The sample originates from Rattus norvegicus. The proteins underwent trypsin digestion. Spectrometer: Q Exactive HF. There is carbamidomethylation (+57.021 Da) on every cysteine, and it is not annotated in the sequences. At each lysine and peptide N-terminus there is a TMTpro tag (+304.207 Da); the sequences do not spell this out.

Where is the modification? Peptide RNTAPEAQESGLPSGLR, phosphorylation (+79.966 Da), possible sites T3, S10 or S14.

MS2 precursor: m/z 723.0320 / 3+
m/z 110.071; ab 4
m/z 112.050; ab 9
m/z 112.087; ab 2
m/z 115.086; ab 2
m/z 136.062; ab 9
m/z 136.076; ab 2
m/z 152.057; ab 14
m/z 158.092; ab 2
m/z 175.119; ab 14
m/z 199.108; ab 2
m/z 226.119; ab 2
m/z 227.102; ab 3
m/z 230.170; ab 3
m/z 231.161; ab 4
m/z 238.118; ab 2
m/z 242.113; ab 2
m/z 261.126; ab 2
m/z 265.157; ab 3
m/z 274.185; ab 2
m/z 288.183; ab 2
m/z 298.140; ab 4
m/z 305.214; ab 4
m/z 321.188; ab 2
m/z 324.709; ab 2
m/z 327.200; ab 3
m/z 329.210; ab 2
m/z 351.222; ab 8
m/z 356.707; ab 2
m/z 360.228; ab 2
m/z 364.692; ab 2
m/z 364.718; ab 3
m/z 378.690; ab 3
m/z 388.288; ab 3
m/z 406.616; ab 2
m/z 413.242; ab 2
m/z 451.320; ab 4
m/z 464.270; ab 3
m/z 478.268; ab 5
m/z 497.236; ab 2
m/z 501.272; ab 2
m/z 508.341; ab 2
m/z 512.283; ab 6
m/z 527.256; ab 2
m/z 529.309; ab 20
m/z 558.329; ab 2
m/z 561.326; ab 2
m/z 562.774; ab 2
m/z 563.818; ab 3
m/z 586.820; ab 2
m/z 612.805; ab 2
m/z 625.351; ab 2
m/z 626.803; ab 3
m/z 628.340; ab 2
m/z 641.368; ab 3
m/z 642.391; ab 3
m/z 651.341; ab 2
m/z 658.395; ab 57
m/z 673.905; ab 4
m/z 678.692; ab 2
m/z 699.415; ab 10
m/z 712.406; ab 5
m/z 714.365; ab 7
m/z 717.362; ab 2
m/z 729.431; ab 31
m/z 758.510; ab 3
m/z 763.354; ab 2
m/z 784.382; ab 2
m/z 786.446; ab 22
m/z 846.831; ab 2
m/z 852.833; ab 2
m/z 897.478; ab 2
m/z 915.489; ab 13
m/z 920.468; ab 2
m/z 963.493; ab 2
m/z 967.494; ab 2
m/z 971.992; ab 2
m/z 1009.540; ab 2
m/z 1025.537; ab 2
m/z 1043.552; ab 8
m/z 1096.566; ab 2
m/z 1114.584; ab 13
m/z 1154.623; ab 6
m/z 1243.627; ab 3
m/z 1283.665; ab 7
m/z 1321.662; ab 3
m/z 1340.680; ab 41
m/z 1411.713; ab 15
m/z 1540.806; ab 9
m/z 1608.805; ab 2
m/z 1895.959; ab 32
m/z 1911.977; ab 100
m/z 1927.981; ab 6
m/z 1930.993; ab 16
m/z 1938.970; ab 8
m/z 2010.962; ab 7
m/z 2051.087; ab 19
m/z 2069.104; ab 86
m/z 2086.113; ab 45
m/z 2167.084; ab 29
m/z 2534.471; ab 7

Take y8 at 786.446, y13 at 1340.680 and y14 at 1411.713: this evidence fits T3 and not S10. It is T3, and not S14, that fits y5 at 529.309, y8 at 786.446 and y13 at 1340.680. Site: T3. Peptide: RNT[+79.9663]APEAQESGLPSGLR.

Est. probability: 99%
Assignments: [(112.09, "imm R-NH3"), (158.09, "y1-NH3"), (175.12, "y1"), (231.16, "b1²⁺"), (242.11, "PSG internal"), (265.16, "y5²⁺"), (288.18, "b2²⁺"), (298.14, "APE internal"), (305.21, "intact tag"), (378.69, "b3²⁺"), (478.27, "b6-H3PO4²⁺"), (512.28, "y5-NH3"), (527.26, "b6²⁺"), (529.31, "y5"), (558.33, "b2-NH3"), (562.77, "b7²⁺"), (626.80, "b8²⁺"), (642.39, "y6"), (658.40, "b3-H3PO4"), (699.42, "y7"), (714.37, "b11-H3PO4²⁺"), (717.36, "parent-NH3³⁺"), (729.43, "b4-H3PO4"), (763.35, "b11²⁺"), (786.45, "y8"), (897.48, "y9-H2O"), (915.49, "y9"), (1025.54, "y10-H2O"), (1043.55, "y10"), (1096.57, "y11-H2O"), (1114.58, "y11"), (1154.62, "b8-H3PO4"), (1243.63, "y12"), (1283.67, "b9-H3PO4"), (1340.68, "y13"), (1411.71, "y14"), (1540.81, "b12-H3PO4"), (1608.81, "y16-H3PO4"), (2167.08, "parent")]